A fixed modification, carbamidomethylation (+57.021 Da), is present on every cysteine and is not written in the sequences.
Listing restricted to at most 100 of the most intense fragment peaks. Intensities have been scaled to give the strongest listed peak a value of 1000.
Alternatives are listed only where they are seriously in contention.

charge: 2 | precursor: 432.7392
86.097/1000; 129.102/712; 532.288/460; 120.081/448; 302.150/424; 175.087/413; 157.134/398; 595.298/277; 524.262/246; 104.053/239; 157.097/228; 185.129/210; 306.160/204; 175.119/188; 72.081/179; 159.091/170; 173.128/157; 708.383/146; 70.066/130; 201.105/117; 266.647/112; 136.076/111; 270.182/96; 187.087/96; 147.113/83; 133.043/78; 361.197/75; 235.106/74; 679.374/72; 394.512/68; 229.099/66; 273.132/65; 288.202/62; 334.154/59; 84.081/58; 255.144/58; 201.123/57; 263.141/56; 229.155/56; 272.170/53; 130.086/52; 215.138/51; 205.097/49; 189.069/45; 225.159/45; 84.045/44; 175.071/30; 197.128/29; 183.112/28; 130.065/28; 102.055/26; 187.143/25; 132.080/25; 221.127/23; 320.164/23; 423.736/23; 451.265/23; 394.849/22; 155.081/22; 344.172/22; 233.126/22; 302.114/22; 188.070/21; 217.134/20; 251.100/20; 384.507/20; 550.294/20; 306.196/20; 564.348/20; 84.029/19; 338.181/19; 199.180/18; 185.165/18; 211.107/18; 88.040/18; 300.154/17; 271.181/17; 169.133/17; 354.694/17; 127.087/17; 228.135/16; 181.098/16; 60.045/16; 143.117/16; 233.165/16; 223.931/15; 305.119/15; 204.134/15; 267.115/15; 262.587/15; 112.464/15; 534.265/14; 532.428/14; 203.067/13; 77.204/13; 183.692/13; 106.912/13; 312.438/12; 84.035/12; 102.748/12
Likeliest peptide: GVLAYWR
Probability: 0.95
Modified residues: none
Chemical formula: C42H61N11O9
Calculated mass: 863.4654 Da
Mass error: -1.8 ppm
Bonds covered: 5 of 6
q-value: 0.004
Protein match: ADP/ATP translocase (PSYICH_LOCUS1589, A0A9P0G7R3)
Protein's organism: Psylliodes chrysocephalus
Measured neutral mass: 863.464 Da
Termini: one end was not made by the enzyme
Residues whose order the peaks leave open: G1-V2
Interpreted peaks:
72.081  immonium V
86.097  immonium L/I
129.102  a2
136.076  immonium Y
157.097  b2
159.091  immonium W
175.119  y1
270.182  b3
344.172  y2-17
354.694  y5(2+)
361.197  y2
423.736  precursor-18(2+)
524.262  y3
595.298  y4
708.383  y5

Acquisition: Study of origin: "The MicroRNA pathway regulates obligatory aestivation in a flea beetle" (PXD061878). The sample is from Psylliodes chrysocephalus. Conditions of this sample: material: whole body, adult females (pool of 4). For digestion, trypsin was used. Mass spectrometer Q Exactive, fragmentation HCD.